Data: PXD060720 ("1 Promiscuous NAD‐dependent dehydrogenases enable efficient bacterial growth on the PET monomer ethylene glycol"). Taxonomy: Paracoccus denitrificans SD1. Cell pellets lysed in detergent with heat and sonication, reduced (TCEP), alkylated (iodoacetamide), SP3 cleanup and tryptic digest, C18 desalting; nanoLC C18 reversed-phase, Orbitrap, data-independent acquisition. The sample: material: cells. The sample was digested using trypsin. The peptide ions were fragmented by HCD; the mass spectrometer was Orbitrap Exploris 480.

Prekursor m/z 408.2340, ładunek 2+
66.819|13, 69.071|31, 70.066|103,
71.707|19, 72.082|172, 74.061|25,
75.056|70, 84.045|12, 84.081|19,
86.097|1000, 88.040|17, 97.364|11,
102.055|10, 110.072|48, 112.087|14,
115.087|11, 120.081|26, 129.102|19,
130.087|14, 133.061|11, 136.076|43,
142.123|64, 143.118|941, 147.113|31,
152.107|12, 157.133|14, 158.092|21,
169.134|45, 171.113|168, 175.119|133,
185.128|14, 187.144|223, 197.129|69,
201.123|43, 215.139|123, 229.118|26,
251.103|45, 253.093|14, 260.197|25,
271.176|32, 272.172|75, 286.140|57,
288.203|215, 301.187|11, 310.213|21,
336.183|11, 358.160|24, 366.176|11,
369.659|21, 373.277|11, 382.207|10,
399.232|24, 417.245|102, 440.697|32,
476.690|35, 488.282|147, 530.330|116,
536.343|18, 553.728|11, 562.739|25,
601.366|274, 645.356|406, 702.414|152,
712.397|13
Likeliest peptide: GIDLEIR, 0.98
Modifications: none
Calculated monoisotopic mass: 814.4549 Da
Intensity explained: 61%
Bonds covered: 5 of 6
Assignments:
66.819|13 "n/a", 69.071|31 "n/a", 70.066|103 "n/a",
71.707|19 "n/a", 72.082|172 "n/a", 74.061|25 "n/a",
75.056|70 "n/a", 84.045|12 "imm. E-H2O", 84.081|19 "n/a",
86.097|1000 "imm. L/I", 88.040|17 "imm. D", 97.364|11 "n/a",
102.055|10 "imm. E", 110.072|48 "n/a", 112.087|14 "imm. R-NH3",
115.087|11 "n/a", 120.081|26 "n/a", 129.102|19 "n/a",
130.087|14 "n/a", 133.061|11 "n/a", 136.076|43 "n/a",
142.123|64 "n/a", 143.118|941 "a2", 147.113|31 "n/a",
152.107|12 "n/a", 157.133|14 "n/a", 158.092|21 "y1-NH3",
169.134|45 "n/a", 171.113|168 "b2", 175.119|133 "y1",
185.128|14 "n/a", 187.144|223 "n/a", 197.129|69 "n/a",
201.123|43 "int(ID-CO)", 215.139|123 "n/a", 229.118|26 "int(ID)",
251.103|45 "n/a", 253.093|14 "n/a", 260.197|25 "n/a",
271.176|32 "y2-NH3", 272.172|75 "n/a", 286.140|57 "b3",
288.203|215 "y2", 301.187|11 "n/a", 310.213|21 "n/a",
336.183|11 "n/a", 358.160|24 "int(DLE)", 366.176|11 "n/a",
369.659|21 "n/a", 373.277|11 "n/a", 382.207|10 "n/a",
399.232|24 "y3-H2O", 417.245|102 "y3", 440.697|32 "n/a",
476.690|35 "n/a", 488.282|147 "n/a", 530.330|116 "y4",
536.343|18 "n/a", 553.728|11 "n/a", 562.739|25 "n/a",
601.366|274 "n/a", 645.356|406 "y5", 702.414|152 "n/a",
712.397|13 "n/a"